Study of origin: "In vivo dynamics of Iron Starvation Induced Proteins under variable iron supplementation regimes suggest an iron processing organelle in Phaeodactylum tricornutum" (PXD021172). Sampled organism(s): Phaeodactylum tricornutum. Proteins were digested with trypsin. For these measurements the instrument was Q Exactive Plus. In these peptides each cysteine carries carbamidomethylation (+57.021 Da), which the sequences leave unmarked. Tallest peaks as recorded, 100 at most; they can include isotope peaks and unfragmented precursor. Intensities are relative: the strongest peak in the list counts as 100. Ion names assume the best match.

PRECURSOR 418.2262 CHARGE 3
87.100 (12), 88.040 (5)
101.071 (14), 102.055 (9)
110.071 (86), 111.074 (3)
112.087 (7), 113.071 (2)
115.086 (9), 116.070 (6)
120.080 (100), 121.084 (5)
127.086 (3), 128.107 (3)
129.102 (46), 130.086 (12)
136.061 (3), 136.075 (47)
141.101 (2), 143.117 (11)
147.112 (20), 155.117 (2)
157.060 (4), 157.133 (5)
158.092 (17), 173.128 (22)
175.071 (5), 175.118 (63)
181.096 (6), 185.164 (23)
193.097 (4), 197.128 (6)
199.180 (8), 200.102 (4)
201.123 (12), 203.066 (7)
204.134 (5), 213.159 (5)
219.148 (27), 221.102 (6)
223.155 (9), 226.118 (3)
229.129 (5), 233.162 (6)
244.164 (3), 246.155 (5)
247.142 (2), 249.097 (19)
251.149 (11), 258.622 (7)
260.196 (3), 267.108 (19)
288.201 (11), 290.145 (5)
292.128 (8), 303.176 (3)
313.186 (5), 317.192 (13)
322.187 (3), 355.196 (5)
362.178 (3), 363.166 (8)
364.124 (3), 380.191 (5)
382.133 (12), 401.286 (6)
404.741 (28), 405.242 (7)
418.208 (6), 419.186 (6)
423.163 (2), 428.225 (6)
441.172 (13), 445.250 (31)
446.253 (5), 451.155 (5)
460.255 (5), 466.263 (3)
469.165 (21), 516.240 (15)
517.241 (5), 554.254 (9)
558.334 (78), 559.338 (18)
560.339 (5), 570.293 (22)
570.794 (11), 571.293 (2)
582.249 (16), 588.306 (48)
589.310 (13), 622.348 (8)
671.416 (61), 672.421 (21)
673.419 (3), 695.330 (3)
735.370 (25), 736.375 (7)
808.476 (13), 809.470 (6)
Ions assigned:
| m/z | ion |
|---|---|
| 175.12 | y1 +R |
| 246.16 | y2 +A |
| 317.19 | y3 +A |
| 445.25 | y4 +Q |
| 558.33 | y5 +L |
| 671.42 | y6 +L |
| 808.48 | y7 +H |
| 404.74 | y7(2+) |
| 570.29 | y10(2+) +SDE |
| 201.12 | b2 +LS |
| 582.25 | b5 +DEH |
| 695.33 | b6 +L |
| 158.09 | y1-NH3 |
| 229.13 | y2-NH3 |
| 428.23 | y4-NH3 |
| 460.26 | y8-H2O(2+) |
| 173.13 | a2 |
| 554.25 | a5 |
| 313.19 | int LQA |
| 362.18 | int EHL-H2O |
| 364.12 | int DEH-H2O |
| 380.19 | int EHL |
| 382.13 | int DEH |
| 469.17 | int SDEH |
| 88.04 | D immonium |
| 101.07 | Q immonium |
| 102.06 | E immonium |
| 110.07 | H immonium |
| 112.09 | R-NH3 immonium |
| 111.07 | H immonium M+1 |
| 405.24 | y7(2+) M+1 |
| 446.25 | y4 M+1 |
| 559.34 | y5 M+1 |
| 560.34 | y5 M+2 |
| 570.79 | y10(2+) M+1 |
| 571.29 | y10(2+) M+2 |
| 672.42 | y6 M+1 |
| 673.42 | y6 M+2 |
First choice: LSDEHLLQAAR
Assignment confidence: very strong
Modifications: none | Bonds covered: 9 of 10 | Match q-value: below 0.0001 | Protein: T-complex protein 1 subunit alpha (PTTT1_LOCUS53439, A0A8J9X7J5) | Residues: 138-148 | Protein's organism: Phaeodactylum tricornutum | Order taken from the database: D3-E4